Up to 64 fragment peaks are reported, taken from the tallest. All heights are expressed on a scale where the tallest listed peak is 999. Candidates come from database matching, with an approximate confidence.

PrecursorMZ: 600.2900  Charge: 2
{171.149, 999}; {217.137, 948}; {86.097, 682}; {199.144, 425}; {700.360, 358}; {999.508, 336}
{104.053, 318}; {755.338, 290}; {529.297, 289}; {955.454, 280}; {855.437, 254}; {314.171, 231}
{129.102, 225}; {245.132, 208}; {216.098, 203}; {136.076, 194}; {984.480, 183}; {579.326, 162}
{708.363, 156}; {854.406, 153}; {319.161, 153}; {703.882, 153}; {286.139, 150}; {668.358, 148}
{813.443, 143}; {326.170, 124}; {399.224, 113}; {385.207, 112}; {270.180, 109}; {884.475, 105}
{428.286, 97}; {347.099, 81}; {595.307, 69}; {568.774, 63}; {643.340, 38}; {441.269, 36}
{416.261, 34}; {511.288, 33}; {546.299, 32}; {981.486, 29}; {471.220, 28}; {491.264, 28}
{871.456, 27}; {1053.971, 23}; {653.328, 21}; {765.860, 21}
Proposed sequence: NTEFEYLQR (good)
Calculated mass: 1198.5619 Da
Precursor error: +3.0 ppm
Intensity explained: 21%
Bond coverage: 5 of 8
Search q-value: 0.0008
Protein's organism: Caenorhabditis elegans
Observed mass: 1198.565 Da
Residues whose order the peaks leave open: N1-T2, L7-R9
What each peak is:
86.10  imm(L/I)
136.08  imm(Y)
216.10  b2
416.26  y3
579.33  y4
708.36  y5
855.44  y6
984.48  y7

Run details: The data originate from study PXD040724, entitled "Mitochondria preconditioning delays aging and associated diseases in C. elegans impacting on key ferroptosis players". organism=Caenorhabditis elegans. About 4000 worms per sample lysed with a TissueLyser II, in-solution tryptic digestion, micro-SPE clean-up, LC-MS/MS on a Q Exactive. Sample conditions: material: whole worms; extract: tryptic digest of worm lysate. The proteins had been digested by trypsin. Instrument for these spectra: Q Exactive.